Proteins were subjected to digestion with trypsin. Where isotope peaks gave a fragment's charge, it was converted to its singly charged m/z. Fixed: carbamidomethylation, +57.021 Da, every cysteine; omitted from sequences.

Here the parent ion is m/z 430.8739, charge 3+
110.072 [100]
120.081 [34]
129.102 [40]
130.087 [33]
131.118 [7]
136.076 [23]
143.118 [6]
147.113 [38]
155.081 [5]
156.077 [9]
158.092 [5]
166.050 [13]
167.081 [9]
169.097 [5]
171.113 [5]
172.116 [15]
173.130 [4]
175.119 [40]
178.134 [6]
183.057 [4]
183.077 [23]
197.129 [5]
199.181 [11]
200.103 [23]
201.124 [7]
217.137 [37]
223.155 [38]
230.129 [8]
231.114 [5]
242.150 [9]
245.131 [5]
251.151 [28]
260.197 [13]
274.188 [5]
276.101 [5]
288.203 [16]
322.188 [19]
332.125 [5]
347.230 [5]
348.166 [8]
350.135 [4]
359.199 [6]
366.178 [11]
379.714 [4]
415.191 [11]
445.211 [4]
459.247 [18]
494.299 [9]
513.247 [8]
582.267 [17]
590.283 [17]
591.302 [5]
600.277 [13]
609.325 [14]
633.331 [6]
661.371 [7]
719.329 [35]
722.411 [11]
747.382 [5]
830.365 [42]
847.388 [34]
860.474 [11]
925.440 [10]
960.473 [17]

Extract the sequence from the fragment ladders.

The precursor is at m/z 430.8739, its charge is 3+, and its neutral mass is 1289.600 Da.

y ladder (C-terminus first), start = water + proton (19.018):
y1 175.119: +156.101 = R
y2 322.188: +147.069 = F
y3 459.247: +137.059 = H
y4 590.283: +131.036 = M
y5 719.329: +129.046 = E
y6 847.388: +128.059 = Q
y7 960.473: +113.085 = L/I
Last y ion to MH+: 330.13 = an unassigned stretch

Together the steps give (330.13 Da)LQEMHFR, with each open stretch written as its mass. L = Leu or Ile.

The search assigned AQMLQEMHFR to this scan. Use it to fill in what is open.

AQM weighs 330.136, for the gap of 330.13.
The whole peptide comes to 1289.601 Da, against 1289.600 measured.

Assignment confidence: secure
Assignments:
m/z 110.07: imm. H
m/z 830.37: y6-NH3
m/z 175.12: y1
m/z 217.14: int ML-CO
m/z 719.33: y5
m/z 847.39: y6
m/z 120.08: imm. F
m/z 183.08: b2-NH3
m/z 200.10: b2
m/z 322.19: y2
m/z 459.25: y3
m/z 590.28: y4
m/z 960.47: y7
m/z 415.19: y6-H2O++
m/z 242.15: int LQ
m/z 230.13: y3++
m/z 245.13: int ML
m/z 158.09: y1-NH3